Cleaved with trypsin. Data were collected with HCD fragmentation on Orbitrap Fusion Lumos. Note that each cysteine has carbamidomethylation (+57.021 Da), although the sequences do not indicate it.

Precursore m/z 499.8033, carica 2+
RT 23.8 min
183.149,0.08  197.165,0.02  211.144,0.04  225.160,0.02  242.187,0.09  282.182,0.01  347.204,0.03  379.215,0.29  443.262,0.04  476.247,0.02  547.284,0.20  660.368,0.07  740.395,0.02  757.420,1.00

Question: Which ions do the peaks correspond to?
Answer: 347.204 (y3 +ATR) | 476.247 (y4 +E) | 547.284 (y5 +A) | 660.368 (y6 +I) | 757.420 (y7 +P) | 379.215 (y7++) | 443.262 (y8++ +K) | 242.187 (b2 +LK) | 740.395 (y7-NH3) | 225.160 (b2-NH3) | 183.149 (int PI-CO) | 211.144 (int PI) | 282.182 (int PIA)

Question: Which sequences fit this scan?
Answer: LKPIAEATR (prob. 99%)